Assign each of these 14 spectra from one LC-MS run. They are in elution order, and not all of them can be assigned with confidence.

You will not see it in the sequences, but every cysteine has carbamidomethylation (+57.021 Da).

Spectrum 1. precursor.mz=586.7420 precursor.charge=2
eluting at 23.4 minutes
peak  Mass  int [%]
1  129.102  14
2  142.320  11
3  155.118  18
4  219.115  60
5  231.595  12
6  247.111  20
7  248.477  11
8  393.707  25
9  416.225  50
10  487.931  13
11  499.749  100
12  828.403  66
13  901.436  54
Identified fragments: a2 = 219.115, b2 = 247.111, y4 = 416.225, y8-H3PO4 = 828.403
First choice: M[+15.9949]VS[+79.9663]QSQPGSR
Probability correct: 0.40
Competing matches: M[+15.9949]VSQS[+79.9663]QPGSR - 0.20
The doubt is over which residue is modified.

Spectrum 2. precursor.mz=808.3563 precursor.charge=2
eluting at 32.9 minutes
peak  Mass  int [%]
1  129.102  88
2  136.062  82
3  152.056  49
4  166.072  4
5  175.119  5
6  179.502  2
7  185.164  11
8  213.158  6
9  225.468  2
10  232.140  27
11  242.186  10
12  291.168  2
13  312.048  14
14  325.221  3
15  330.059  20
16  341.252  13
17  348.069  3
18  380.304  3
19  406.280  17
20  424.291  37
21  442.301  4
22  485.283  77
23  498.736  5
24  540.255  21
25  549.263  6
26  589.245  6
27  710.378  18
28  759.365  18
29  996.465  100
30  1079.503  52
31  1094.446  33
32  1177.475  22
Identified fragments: y1 = 175.119, a2 = 185.164, b2 = 213.158, y2 = 232.140, LK internal = 242.186, b3 = 341.252, b4-H3PO4 = 424.291, y5 = 485.283, y10-H3PO4^2 = 498.736, y11-H3PO4^2 = 589.245, precursor-H3PO4^2 = 759.365, y10-H3PO4 = 996.465, y10 = 1094.446, y11-H3PO4 = 1177.475
First choice: VLKT[+79.9663]PGCQS[+79.9663]PGVGR
Probability correct: 0.90

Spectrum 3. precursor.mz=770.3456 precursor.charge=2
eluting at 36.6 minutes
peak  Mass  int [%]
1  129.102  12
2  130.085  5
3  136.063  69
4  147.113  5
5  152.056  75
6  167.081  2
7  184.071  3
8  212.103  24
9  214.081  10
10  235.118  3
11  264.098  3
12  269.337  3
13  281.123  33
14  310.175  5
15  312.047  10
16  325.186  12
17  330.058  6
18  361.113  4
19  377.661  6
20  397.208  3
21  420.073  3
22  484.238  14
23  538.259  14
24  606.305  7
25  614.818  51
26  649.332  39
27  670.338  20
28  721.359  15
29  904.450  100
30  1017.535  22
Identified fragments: y1-H2O = 129.102, y1-NH3 = 130.085, y1 = 147.113, PN internal = 212.103, b3-H3PO4 = 214.081, PH internal = 235.118, y2 = 310.175, PNL internal = 325.186, y3 = 397.208, y4 = 484.238, b6-H3PO4 = 538.259, y11-NH3^2 = 606.305, y11^2 = 614.818, y12-H3PO4^2 = 649.332, y6 = 670.338, precursor-H3PO4^2 = 721.359, y8 = 904.450, y9 = 1017.535
First choice: SGS[+79.9663]PNLPHSVSSYK
Probability correct: 0.98

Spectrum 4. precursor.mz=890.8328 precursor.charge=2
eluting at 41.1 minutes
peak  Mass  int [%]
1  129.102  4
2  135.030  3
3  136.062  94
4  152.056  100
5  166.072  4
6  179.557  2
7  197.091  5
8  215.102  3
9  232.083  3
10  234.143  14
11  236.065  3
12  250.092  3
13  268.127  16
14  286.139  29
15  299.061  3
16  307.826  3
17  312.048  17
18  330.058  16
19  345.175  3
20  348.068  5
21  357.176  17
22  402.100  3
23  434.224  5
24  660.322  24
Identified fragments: y1-H2O = 129.102, b2-H2O = 197.091, b2 = 215.102, y2 = 234.143, b3-H2O = 268.127, b3 = 286.139, y3-H2O = 345.175, b4 = 357.176, y4 = 434.224, y6 = 660.322
First choice: [+42.0106]-ATAAETS[+79.9663]AS[+79.9663]EPEAESK
Probability correct: 0.40
Competing matches: [+42.0106]-ATAAET[+79.9663]SAS[+79.9663]EPEAESK - 0.30; [+42.0106]-ATAAET[+79.9663]S[+79.9663]ASEPEAESK - 0.15
The doubt is over which residue is modified.

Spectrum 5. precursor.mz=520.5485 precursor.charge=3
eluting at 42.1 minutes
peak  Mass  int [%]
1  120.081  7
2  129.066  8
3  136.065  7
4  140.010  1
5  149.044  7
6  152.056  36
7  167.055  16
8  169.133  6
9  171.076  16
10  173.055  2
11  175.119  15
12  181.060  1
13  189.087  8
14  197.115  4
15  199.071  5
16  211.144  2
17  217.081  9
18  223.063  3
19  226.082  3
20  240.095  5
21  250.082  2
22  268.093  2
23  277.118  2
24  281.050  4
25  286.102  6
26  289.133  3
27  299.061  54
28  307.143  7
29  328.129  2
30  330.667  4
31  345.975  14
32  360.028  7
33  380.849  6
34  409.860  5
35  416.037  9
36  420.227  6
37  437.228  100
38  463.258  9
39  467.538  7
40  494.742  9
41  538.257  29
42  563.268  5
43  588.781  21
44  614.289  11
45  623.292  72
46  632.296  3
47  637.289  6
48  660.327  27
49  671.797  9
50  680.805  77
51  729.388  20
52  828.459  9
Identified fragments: DG internal = 173.055, y1 = 175.119, a2 = 189.087, b2-H2O = 199.071, b2 = 217.081, b3-H3PO4 = 286.102, y2-NH3 = 289.133, y5^2 = 330.667, y7^2 = 437.228, y8^2 = 494.742, y9^2 = 538.257, y10^2 = 588.781, y11-H3PO4^2 = 623.292, y5 = 660.327, y12-H3PO4^2 = 680.805
First choice: TDS[+79.9663]TSDGRPAWMR
Probability correct: 0.98

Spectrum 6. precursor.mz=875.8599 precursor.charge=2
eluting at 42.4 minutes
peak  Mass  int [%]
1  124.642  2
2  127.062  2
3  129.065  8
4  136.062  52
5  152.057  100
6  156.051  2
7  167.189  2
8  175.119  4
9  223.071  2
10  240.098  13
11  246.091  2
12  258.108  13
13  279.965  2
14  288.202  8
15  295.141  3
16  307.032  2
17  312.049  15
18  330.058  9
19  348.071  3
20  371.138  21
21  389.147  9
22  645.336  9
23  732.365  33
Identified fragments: y1 = 175.119, b2-H2O = 240.098, b2 = 258.108, y2 = 288.202, b3-H2O = 371.138, b3 = 389.147, y7-H3PO4 = 645.336, y8-H3PO4 = 732.365
First choice: EQMMNSSISS[+79.9663]GSGSLR
Probability correct: 0.30
Competing matches: EQMMNSSISSGSGS[+79.9663]LR - 0.25; EQMMNSSISSGS[+79.9663]GSLR - 0.25
The doubt is over which residue is modified.

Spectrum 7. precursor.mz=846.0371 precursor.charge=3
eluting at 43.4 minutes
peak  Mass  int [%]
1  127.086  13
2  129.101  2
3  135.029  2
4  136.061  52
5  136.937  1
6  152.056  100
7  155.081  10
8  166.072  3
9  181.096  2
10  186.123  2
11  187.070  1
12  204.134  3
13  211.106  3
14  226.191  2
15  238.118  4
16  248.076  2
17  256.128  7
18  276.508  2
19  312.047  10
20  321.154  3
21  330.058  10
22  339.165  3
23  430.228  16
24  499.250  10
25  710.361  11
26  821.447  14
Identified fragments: a2 = 127.086, y1-H2O = 129.101, b2 = 155.081, y2-H2O = 186.123, y2 = 204.134, b3-H2O = 238.118, b3 = 256.128, b4-H2O = 339.165, y4 = 430.228, y5-H3PO4 = 499.250, y8-H3PO4 = 821.447
First choice: GPTTGEGALDLSDVHS[+79.9663]PPKS[+79.9663]PEGK
Probability correct: 0.60
Competing matches: GPTTGEGALDLS[+79.9663]DVHSPPKS[+79.9663]PEGK - 0.15; GPTT[+79.9663]GEGALDLSDVHSPPKS[+79.9663]PEGK - 0.10
The doubt is over which residue is modified.

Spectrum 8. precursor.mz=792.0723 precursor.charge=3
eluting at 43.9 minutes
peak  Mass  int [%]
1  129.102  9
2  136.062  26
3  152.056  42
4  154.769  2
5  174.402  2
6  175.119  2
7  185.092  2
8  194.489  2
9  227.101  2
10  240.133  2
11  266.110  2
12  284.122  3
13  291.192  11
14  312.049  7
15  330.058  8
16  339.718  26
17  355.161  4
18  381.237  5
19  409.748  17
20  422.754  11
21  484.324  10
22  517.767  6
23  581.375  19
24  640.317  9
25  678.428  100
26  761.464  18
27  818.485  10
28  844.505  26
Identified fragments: y1 = 175.119, b3-H2O = 284.122, y5^2 = 291.192, y6^2 = 339.718, b4-H2O = 355.161, y7-H3PO4^2 = 381.237, y4 = 484.324, y5 = 581.375, y6 = 678.428, y7-H3PO4 = 761.464
First choice: EATAQKPTGSVGSTVTT[+79.9663]PPPLVR
Probability correct: 0.55

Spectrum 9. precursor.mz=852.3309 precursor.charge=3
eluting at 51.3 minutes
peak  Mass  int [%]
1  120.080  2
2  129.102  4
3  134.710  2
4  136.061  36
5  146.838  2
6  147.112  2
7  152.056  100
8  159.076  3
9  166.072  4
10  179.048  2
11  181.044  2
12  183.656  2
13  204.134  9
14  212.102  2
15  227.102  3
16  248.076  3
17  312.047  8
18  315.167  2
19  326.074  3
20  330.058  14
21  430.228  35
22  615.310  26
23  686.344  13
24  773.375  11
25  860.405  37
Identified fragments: y1-H2O = 129.102, y1 = 147.112, b2 = 159.076, y2 = 204.134, PGG internal = 212.102, PE internal = 227.102, y3-H2O = 315.167, b3 = 326.074, y4 = 430.228, y7 = 615.310, y8 = 686.344, y9 = 773.375, y10 = 860.405
First choice: TGS[+79.9663]PSSSASACS[+79.9663]PGGMLSSAGGAPEGK
Probability correct: 0.50
Competing matches: TGS[+79.9663]PSSSAS[+79.9663]ACSPGGMLSSAGGAPEGK - 0.05; TGS[+79.9663]PSSS[+79.9663]ASACSPGGMLSSAGGAPEGK - 0.05; TGS[+79.9663]PS[+79.9663]SSASACSPGGMLSSAGGAPEGK - 0.05
The doubt is over which residue is modified.

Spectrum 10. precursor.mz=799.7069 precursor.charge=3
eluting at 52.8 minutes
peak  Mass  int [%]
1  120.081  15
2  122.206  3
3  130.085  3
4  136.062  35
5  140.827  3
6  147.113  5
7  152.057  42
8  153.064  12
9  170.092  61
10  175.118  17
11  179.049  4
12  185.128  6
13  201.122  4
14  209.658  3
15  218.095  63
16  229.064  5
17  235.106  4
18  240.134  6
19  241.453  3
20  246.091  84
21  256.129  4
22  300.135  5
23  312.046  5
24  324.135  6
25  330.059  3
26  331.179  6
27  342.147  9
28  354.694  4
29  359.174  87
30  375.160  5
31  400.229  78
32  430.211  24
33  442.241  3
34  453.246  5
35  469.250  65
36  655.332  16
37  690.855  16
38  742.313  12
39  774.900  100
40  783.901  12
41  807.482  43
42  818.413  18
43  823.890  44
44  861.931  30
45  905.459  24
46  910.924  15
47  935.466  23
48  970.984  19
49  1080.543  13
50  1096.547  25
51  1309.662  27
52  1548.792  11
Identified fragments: immonium F = 120.081, y1 = 175.118, LA internal = 185.128, a2 = 218.095, b2-NH3 = 229.064, FS internal = 235.106, PAA internal = 240.134, b2 = 246.091, SPA internal = 256.129, a3 = 331.179, b3-NH3 = 342.147, b3 = 359.174, y3 = 400.229, b4 = 430.211, PAAGGV internal = 453.246, y4-H3PO4 = 469.250, y12-H3PO4^2 = 655.332, y13-H3PO4^2 = 690.855, y15-H3PO4^2 = 774.900, y7-H3PO4 = 807.482, y16-H3PO4^2 = 818.413, y15^2 = 823.890, y17-H3PO4^2 = 861.931, y7 = 905.459, y17^2 = 910.924, y18-H3PO4^2 = 935.466, y19-H3PO4^2 = 970.984, y9-H3PO4 = 1096.547, y12-H3PO4 = 1309.662, y15-H3PO4 = 1548.792
First choice: NMLAFSSPAAGGVCEPLKS[+79.9663]PQR
Probability correct: 0.99

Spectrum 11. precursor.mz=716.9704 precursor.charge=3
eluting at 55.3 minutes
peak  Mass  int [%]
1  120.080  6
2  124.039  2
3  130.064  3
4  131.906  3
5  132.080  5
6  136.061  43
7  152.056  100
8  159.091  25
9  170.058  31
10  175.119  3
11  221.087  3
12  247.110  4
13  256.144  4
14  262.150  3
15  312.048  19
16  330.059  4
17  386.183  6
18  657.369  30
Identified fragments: immonium F = 120.080, immonium W = 159.091, y1 = 175.119, a2 = 256.144, y2 = 262.150, y6 = 657.369
First choice: WPFSGKTS[+79.9663]PPCS[+79.9663]PANLSR
Probability correct: 0.35
Competing matches: WPFS[+79.9663]GKTSPPCS[+79.9663]PANLSR - 0.05; WPFSGKT[+79.9663]SPPCS[+79.9663]PANLSR - 0.05; WPFS[+79.9663]GKTS[+79.9663]PPCSPANLSR - 0.05
The doubt is over which residue is modified.

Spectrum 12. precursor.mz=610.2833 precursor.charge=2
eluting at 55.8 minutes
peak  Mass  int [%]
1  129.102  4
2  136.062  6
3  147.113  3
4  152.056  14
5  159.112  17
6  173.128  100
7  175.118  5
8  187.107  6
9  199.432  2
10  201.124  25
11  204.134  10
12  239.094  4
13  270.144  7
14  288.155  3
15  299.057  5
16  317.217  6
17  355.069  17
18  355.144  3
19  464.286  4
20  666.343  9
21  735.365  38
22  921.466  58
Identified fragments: y1-H2O = 129.102, y1 = 147.113, a2 = 173.128, y2-NH3 = 187.107, b2 = 201.124, y2 = 204.134, b3-H2O = 270.144, b3 = 288.155, y3 = 317.217, y4 = 464.286, y6 = 666.343, y7-H3PO4 = 735.365, y9-H3PO4 = 921.466
First choice: SLSVS[+79.9663]SDFLGK
Probability correct: 0.80
Competing matches: SLSVSS[+79.9663]DFLGK - 0.15
The doubt is over which residue is modified.

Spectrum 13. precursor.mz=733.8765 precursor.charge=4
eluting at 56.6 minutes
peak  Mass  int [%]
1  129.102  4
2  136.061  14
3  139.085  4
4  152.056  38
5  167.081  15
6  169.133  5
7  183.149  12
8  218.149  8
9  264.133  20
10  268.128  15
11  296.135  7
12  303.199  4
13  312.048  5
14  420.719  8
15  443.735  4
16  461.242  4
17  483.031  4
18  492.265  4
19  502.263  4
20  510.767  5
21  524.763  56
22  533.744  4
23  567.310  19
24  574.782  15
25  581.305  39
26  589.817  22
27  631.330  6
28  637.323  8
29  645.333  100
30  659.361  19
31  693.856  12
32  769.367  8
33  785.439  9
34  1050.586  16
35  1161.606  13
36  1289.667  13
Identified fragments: y1-H2O = 129.102, y2 = 218.149, b3 = 296.135, YLQP internal = 502.263, b9^2 = 524.763, y10^2 = 574.782, b10^2 = 581.305, b11^2 = 645.333, b6 = 659.361, b12^2 = 693.856, y7 = 785.439, y10-H3PO4 = 1050.586, b10 = 1161.606, b11 = 1289.667
First choice: TGHILHPEYLQPLPSTPVS[+79.9663]PIELDAK
Probability correct: 0.90

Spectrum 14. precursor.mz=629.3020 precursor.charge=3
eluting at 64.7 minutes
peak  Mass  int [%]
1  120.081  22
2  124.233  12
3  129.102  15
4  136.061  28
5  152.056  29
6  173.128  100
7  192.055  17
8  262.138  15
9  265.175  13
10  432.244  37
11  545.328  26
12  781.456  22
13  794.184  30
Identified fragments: y1-H2O = 129.102, a2 = 173.128, y2 = 262.138, y4 = 432.244, y5 = 545.328, y7 = 781.456
First choice: SLS[+79.9663]TSGESLYHVLGLDK
Probability correct: 0.25
Competing matches: S[+79.9663]LSTSGESLYHVLGLDK - 0.20; SLSTSGES[+79.9663]LYHVLGLDK - 0.15; SLSTS[+79.9663]GESLYHVLGLDK - 0.15
The doubt is over which residue is modified.

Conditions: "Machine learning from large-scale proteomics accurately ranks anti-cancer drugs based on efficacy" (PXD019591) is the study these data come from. The origin of the sample is Homo sapiens. Proteins were cut into peptides with trypsin. Data acquired on Q Exactive Plus.